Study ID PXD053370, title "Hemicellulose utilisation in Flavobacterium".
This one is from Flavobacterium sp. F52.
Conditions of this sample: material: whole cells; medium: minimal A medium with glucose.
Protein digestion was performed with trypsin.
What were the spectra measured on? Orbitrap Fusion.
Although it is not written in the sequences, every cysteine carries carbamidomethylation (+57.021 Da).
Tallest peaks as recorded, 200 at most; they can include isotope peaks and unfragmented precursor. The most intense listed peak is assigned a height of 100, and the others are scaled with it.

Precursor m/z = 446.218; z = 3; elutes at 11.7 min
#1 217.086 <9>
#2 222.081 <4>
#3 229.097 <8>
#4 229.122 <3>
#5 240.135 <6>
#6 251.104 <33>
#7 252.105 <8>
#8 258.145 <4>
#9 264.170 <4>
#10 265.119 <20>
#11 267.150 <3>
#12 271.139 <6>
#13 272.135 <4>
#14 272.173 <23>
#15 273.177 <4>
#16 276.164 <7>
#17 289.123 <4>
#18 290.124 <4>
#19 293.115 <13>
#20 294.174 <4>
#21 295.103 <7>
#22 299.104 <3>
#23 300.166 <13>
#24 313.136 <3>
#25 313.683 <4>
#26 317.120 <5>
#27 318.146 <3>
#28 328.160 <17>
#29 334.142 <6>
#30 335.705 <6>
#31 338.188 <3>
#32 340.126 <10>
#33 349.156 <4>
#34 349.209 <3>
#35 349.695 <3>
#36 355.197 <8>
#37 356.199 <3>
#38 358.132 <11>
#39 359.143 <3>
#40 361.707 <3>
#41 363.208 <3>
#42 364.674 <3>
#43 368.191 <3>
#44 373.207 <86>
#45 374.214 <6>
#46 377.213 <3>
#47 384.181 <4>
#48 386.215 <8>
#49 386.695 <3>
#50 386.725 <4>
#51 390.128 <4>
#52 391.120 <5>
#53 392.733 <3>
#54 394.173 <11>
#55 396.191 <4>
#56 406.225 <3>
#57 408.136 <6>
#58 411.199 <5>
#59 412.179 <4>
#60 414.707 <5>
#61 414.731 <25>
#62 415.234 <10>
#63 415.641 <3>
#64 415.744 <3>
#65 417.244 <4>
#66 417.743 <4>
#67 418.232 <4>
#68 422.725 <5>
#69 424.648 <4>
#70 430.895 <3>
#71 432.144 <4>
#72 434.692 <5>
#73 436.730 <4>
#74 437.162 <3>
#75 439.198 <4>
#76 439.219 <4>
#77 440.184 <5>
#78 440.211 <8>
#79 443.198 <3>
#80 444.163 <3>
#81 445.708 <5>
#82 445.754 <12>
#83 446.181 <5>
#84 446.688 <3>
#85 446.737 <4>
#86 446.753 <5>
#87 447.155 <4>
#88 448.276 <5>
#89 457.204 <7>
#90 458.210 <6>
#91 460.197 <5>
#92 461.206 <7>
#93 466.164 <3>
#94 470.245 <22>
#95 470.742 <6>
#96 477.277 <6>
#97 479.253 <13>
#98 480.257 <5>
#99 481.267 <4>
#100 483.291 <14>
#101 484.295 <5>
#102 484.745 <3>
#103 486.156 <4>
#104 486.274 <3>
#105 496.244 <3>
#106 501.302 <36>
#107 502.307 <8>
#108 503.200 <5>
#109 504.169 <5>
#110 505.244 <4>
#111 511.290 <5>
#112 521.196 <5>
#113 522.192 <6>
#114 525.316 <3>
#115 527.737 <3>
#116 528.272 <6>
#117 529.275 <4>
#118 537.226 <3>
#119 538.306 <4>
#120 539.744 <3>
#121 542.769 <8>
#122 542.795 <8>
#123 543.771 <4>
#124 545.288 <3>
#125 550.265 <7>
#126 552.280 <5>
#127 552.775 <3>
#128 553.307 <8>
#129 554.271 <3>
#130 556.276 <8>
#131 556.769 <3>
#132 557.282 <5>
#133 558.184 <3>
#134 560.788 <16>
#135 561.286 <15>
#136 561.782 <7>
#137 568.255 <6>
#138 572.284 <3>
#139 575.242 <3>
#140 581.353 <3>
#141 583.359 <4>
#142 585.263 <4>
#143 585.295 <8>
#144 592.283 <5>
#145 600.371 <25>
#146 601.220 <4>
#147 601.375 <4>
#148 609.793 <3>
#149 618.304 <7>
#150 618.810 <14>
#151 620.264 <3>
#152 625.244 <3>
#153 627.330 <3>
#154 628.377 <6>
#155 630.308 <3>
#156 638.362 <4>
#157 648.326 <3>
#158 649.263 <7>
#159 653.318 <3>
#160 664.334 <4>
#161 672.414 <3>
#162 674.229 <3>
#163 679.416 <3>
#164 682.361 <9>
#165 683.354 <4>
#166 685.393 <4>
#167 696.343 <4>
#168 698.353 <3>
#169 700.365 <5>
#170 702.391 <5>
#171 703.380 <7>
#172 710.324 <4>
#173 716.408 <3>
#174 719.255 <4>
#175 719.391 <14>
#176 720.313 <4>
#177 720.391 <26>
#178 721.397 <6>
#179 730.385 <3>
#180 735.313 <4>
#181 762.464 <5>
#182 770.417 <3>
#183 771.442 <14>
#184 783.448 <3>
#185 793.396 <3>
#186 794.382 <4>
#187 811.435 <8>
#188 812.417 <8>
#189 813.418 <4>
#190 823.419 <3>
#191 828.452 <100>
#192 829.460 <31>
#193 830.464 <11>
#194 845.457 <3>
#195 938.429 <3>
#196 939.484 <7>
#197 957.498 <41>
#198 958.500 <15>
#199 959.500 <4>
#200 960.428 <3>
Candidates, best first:
- TDYEGGNVKPEK [99%]
Theoretical neutral mass: 1335.6307 Da
Share of listed intensity explained: 44%
Precursor neutral mass: 1335.632 Da
Residues the ladder does not order: G6-N7, P10-K12
Peak labels:
b(2) 217.086
y(2)-H2O 258.145
YE-CO internal 265.119
GNV internal 271.139
YE internal 293.115
GGNV internal 328.160
y(3)-H2O 355.197
y(3)-H2O isotope 356.199
y(3) 373.207
y(3) isotope 374.214
y(7)-H2O++ 377.213
y(7)++ 386.215
y(8)-NH3++ 406.225
y(8)++ 414.731
y(8)++ isotope 415.234
parent-H2O+++ 440.211
y(9)-H2O++ 470.245
y(9)-H2O++ isotope 470.742
y(9)++ 479.253
y(4)-H2O 483.291
y(4)-H2O isotope 484.295
y(4) 501.302
y(4) isotope 502.307
y(10)-NH3++ 552.280
y(10)++ 560.788
y(10)++ isotope 561.286
y(5) 600.371
y(5) isotope 601.375
y(11)-NH3++ 609.793
y(11)++ 618.304
b(7)-H2O 719.255
y(7) 771.442
y(8)-NH3 811.435
y(8) 828.452
y(8) isotope 829.460
y(8) 2nd isotope 830.464
y(9)-H2O 939.484
y(9) 957.498
y(9) isotope 958.500
y(9) 2nd isotope 959.500